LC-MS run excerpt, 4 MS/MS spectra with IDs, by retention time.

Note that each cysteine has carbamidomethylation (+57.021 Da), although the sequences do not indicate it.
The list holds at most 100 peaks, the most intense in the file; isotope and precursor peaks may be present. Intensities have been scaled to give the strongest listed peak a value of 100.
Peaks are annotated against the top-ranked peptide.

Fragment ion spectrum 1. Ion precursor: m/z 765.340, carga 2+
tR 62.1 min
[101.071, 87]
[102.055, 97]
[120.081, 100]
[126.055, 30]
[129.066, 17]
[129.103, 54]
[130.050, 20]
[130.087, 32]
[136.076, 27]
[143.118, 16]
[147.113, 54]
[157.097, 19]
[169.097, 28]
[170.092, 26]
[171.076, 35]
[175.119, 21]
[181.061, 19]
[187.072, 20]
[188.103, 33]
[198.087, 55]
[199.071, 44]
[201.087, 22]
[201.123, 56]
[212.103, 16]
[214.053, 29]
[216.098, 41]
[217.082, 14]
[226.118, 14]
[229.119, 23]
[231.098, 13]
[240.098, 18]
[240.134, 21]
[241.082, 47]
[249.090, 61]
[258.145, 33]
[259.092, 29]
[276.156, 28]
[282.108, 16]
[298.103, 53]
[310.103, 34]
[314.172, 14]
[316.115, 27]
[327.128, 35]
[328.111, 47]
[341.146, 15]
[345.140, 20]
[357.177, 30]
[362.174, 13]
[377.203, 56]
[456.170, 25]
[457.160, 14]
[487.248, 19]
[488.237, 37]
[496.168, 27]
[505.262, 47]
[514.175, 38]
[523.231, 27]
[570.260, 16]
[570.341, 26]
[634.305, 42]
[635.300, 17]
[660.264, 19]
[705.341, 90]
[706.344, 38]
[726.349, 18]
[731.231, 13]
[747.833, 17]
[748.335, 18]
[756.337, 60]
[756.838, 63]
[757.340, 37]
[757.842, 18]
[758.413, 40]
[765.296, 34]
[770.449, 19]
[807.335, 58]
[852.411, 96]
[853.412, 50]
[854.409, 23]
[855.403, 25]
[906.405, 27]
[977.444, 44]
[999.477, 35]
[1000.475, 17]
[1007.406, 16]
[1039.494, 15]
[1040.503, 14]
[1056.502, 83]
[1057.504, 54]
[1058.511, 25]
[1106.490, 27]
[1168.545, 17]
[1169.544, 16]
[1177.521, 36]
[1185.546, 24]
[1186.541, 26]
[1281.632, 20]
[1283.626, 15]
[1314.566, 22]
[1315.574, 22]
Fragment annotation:
m/z 147.11: y1+ +K
m/z 276.16: y2+ +E
m/z 377.20: y3+ +T
m/z 505.26: y4+ +Q
m/z 634.31: y5+ +E
m/z 705.34: y6+ +A
m/z 852.41: y7+ +F
m/z 999.48: y8+ +F
m/z 1056.50: y9+ +G
m/z 1185.55: y10+ +E
m/z 216.10: b2+ +QS
m/z 345.14: b3+ +E
m/z 129.10: y1-H2O+
m/z 130.09: y1-NH3+
m/z 258.15: y2-H2O+
m/z 487.25: y4-H2O+
m/z 488.24: y4-NH3+
m/z 198.09: b2-H2O+
m/z 199.07: b2-NH3+
m/z 327.13: b3-H2O+
m/z 328.11: b3-NH3+
m/z 456.17: b4-H2O+
m/z 457.16: b4-NH3+
m/z 514.18: b5-NH3+
m/z 660.26: b6-H2O+
m/z 807.34: b7-H2O+
m/z 1007.41: b9-H2O+
m/z 101.07: a1+
m/z 188.10: a2+
m/z 756.34: parent-H2O++
m/z 187.07: int. EG
m/z 201.09: int. AE
m/z 217.08: int. SE
m/z 231.10: int. TE
m/z 241.08: int. EE-H2O
m/z 259.09: int. EE
m/z 298.10: int. EEG-H2O
m/z 316.12: int. EEG
m/z 102.06: imm(E)
m/z 120.08: imm(F)
m/z 706.34: y6+ iso1
m/z 756.84: parent-H2O++ iso1
m/z 757.34: parent-H2O++ iso2
m/z 757.84: parent-H2O++ iso3
m/z 853.41: y7+ iso1
m/z 854.41: y7+ iso2
m/z 1000.48: y8+ iso1
m/z 1057.50: y9+ iso1
m/z 1058.51: y9+ iso2
m/z 1186.54: y10+ iso1
Assignment: QSEEGFFAEQTEK
Confidence: almost certain, 99%
Molecular formula: C66H96N16O26
From protein: 60S ribosomal protein L6 (D9Q98_002847, A0A9D4TUH9)
Protein positions: 161-173

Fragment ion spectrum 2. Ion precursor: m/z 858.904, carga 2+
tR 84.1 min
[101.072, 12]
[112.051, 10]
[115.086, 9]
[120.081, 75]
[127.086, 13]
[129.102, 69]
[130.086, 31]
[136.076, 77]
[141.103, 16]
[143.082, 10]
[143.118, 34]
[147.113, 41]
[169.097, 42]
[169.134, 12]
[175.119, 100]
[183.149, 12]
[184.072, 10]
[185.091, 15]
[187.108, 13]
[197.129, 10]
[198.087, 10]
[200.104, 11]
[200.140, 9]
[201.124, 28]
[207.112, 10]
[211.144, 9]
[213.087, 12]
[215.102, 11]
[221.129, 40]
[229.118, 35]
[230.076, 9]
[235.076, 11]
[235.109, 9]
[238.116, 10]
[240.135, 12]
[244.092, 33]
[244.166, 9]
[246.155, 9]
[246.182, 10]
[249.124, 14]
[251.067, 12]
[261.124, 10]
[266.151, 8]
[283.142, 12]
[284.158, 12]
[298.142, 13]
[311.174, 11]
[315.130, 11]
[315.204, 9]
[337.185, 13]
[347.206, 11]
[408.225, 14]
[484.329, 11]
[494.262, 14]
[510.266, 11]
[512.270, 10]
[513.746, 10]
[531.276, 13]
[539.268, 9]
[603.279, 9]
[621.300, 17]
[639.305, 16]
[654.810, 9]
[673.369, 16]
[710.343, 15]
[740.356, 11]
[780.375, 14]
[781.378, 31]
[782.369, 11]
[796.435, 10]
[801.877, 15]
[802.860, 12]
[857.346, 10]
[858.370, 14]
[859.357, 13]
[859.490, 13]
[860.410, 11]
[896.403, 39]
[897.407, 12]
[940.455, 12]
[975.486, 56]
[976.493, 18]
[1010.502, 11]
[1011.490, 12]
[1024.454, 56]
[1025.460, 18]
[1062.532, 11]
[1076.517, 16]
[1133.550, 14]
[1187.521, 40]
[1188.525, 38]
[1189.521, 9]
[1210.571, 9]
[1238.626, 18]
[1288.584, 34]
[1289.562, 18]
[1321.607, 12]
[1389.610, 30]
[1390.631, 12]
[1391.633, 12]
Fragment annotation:
m/z 175.12: y1+ +R
m/z 246.16: y2+ +A
m/z 347.21: y3+ +T
m/z 510.27: y4+ +Y
m/z 639.31: y5+ +E
m/z 710.34: y6+ +A
m/z 781.38: y7+ +A
m/z 896.40: y8+ +D
m/z 1024.45: y9+ +Q
m/z 1187.52: y10+ +Y
m/z 1288.58: y11+ +T
m/z 1389.61: y12+ +T
m/z 229.12: b2+ +LD
m/z 621.30: y5-H2O+
m/z 512.27: b5-H2O+
m/z 201.12: a2+
m/z 315.13: int. QDA
m/z 101.07: imm(Q)
m/z 136.08: imm(Y)
m/z 897.41: y8+ iso1
m/z 1025.46: y9+ iso1
m/z 1188.53: y10+ iso1
m/z 1189.52: y10+ iso2
Assignment: LDVTTYQDAAEYTAR
Confidence: almost certain, 99%
Molecular formula: C74H113N19O28
From protein: NmrA-like domain-containing protein (D9Q98_005629, A0A9D4TMB8)
Protein positions: 182-196

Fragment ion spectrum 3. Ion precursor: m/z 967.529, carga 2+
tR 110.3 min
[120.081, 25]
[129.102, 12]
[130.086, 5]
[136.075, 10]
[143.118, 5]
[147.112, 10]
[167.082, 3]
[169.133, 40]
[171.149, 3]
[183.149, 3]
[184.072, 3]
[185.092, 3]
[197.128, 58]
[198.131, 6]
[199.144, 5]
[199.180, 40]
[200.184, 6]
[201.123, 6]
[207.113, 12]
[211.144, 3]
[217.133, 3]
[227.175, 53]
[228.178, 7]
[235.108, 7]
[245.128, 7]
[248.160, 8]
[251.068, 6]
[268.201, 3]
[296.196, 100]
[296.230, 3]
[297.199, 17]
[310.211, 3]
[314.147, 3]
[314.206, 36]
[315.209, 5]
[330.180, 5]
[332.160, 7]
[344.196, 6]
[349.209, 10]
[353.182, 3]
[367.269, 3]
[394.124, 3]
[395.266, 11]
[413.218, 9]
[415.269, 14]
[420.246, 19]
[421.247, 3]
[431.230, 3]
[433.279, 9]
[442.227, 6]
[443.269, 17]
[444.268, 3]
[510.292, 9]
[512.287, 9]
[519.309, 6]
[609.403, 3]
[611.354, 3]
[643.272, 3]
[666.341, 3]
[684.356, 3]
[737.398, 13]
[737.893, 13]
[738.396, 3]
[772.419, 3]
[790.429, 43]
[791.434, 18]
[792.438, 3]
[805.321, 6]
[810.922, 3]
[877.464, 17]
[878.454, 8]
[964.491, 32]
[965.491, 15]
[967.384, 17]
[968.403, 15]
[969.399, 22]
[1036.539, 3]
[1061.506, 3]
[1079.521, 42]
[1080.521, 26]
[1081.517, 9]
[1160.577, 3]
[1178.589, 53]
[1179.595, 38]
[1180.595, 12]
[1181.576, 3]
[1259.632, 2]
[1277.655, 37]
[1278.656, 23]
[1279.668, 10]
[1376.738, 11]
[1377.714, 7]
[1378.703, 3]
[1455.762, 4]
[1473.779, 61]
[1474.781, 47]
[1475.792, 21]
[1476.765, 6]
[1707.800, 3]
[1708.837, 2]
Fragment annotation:
m/z 147.11: y1+ +K
m/z 248.16: y2+ +T
m/z 349.21: y3+ +T
m/z 420.25: y4+ +A
m/z 519.31: y5+ +V
m/z 790.43: y8+ +PSS
m/z 877.46: y9+ +S
m/z 964.49: y10+ +S
m/z 1079.52: y11+ +D
m/z 1178.59: y12+ +V
m/z 1277.66: y13+ +V
m/z 1376.74: y14+ +V
m/z 1473.78: y15+ +P
m/z 737.40: y15++
m/z 810.92: y16++ +F
m/z 227.18: b2+ +LL
m/z 314.21: b3+ +S
m/z 129.10: y1-H2O+
m/z 130.09: y1-NH3+
m/z 772.42: y8-H2O+
m/z 1061.51: y11-H2O+
m/z 1160.58: y12-H2O+
m/z 1259.63: y13-H2O+
m/z 1455.76: y15-H2O+
m/z 296.20: b3-H2O+
m/z 443.27: b4-H2O+
m/z 199.18: a2+
m/z 167.08: int. SP-H2O
m/z 169.13: int. PV-CO
m/z 171.15: int. VV-CO
m/z 185.09: int. SP
m/z 197.13: int. PV
m/z 199.14: int. VV
m/z 201.12: int. LS
m/z 207.11: int. SF-CO
m/z 217.13: int. FP-CO
m/z 235.11: int. SF
m/z 245.13: int. FP
m/z 314.15: int. SFP-H2O
m/z 332.16: int. SFP
m/z 344.20: int. FPV
m/z 395.27: int. PVVV
m/z 431.23: int. SFPV
m/z 442.23: int. PSSVA
m/z 510.29: int. PVVVD
m/z 120.08: imm(F)
m/z 198.13: int. PV iso1
m/z 200.18: a2+ iso1
m/z 228.18: b2+ iso1
m/z 297.20: b3-H2O+ iso1
m/z 315.21: b3+ iso1
m/z 421.25: y4+ iso1
m/z 444.27: b4-H2O+ iso1
m/z 737.89: y15++ iso1
m/z 738.40: y15++ iso2
m/z 791.43: y8+ iso1
m/z 792.44: y8+ iso2
m/z 965.49: y10+ iso1
m/z 1080.52: y11+ iso1
m/z 1081.52: y11+ iso2
m/z 1179.60: y12+ iso1
m/z 1180.60: y12+ iso2
m/z 1278.66: y13+ iso1
m/z 1279.67: y13+ iso2
m/z 1474.78: y15+ iso1
m/z 1475.79: y15+ iso2
Assignment: LLSFPVVVDSSPSSVATTK
Confidence: almost certain, 99%
Molecular formula: C87H144N20O29
From protein: Uncharacterized protein (D9Q98_008303, A0A9D4TGC9)
Protein positions: 185-203

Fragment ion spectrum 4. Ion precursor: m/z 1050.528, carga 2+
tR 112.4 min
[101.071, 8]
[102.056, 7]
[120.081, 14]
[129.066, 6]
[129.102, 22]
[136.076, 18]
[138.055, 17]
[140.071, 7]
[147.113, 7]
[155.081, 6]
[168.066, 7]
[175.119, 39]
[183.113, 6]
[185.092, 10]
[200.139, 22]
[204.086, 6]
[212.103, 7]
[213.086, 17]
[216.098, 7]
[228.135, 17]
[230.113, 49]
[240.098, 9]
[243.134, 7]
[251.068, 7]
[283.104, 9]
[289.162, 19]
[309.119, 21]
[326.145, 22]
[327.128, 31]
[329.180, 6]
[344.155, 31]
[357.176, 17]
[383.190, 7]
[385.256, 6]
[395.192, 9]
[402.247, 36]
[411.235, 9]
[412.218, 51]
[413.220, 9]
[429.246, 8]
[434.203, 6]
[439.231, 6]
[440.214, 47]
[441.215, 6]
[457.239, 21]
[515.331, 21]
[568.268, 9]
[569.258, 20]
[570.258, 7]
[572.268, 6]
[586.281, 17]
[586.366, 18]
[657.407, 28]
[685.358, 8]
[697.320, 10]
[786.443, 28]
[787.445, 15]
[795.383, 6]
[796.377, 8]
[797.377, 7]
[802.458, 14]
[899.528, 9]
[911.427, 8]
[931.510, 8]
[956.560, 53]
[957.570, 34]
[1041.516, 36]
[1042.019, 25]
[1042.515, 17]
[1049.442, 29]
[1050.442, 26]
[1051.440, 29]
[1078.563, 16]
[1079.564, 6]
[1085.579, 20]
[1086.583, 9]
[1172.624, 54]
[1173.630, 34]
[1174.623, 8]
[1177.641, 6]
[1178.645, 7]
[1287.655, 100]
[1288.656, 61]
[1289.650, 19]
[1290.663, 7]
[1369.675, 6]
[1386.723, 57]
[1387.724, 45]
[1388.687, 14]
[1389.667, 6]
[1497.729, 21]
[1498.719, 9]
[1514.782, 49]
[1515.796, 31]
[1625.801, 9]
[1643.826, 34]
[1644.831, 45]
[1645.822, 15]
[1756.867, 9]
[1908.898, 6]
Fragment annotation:
m/z 175.12: y1+ +R
m/z 289.16: y2+ +N
m/z 402.25: y3+ +L
m/z 515.33: y4+ +I
m/z 586.37: y5+ +A
m/z 657.41: y6+ +A
m/z 786.44: y7+ +E
m/z 899.53: y8+ +L
m/z 956.56: y9+ +G
m/z 1085.58: y10+ +E
m/z 1172.62: y11+ +S
m/z 1287.66: y12+ +D
m/z 1386.72: y13+ +V
m/z 1514.78: y14+ +Q
m/z 1643.83: y15+ +E
m/z 230.11: b2+ +QT
m/z 344.16: b3+ +N
m/z 457.24: b4+ +I
m/z 586.28: b5+ +E
m/z 1369.68: y13-NH3+
m/z 685.36: y13-NH3++
m/z 1497.73: y14-NH3+
m/z 1625.80: y15-H2O+
m/z 212.10: b2-H2O+
m/z 213.09: b2-NH3+
m/z 326.15: b3-H2O+
m/z 327.13: b3-NH3+
m/z 439.23: b4-H2O+
m/z 440.21: b4-NH3+
m/z 568.27: b5-H2O+
m/z 569.26: b5-NH3+
m/z 697.32: b6-NH3+
m/z 796.38: b7-NH3+
m/z 1908.90: b18-NH3+
m/z 101.07: a1+
m/z 429.25: a4+
m/z 1041.52: parent-H2O++
m/z 200.14: int. NI-CO
m/z 216.10: int. TN
m/z 228.14: int. NI
m/z 243.13: int. IE
m/z 329.18: int. TNI
m/z 357.18: int. NIE
m/z 102.06: imm(E)
m/z 441.22: b4-NH3+ iso1
m/z 570.26: b5-NH3+ iso1
m/z 787.45: y7+ iso1
m/z 797.38: b7-NH3+ iso1
m/z 957.57: y9+ iso1
m/z 1042.02: parent-H2O++ iso1
m/z 1042.52: parent-H2O++ iso2
m/z 1086.58: y10+ iso1
m/z 1173.63: y11+ iso1
m/z 1288.66: y12+ iso1
m/z 1289.65: y12+ iso2
m/z 1290.66: y12+ iso3
m/z 1387.72: y13+ iso1
m/z 1515.80: y14+ iso1
m/z 1644.83: y15+ iso1
m/z 1645.82: y15+ iso2
Assignment: QTNIEQVDSEGLEAAILNR
Confidence: almost certain, 99%
Molecular formula: C87H146N26O34
From protein: Thioredoxin domain-containing protein (D9Q98_002809, A0A9D4TTY6)
Protein positions: 54-72

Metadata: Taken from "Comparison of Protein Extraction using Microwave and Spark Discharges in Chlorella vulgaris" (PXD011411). The analysed material came from Chlorella vulgaris. Conditions of this sample: material: whole cells; treatment: spark discharge; extract: pellet; time: directly processed. Peptides were generated by digestion with trypsin. For these measurements the instrument was Q Exactive and fragmentation was done by HCD.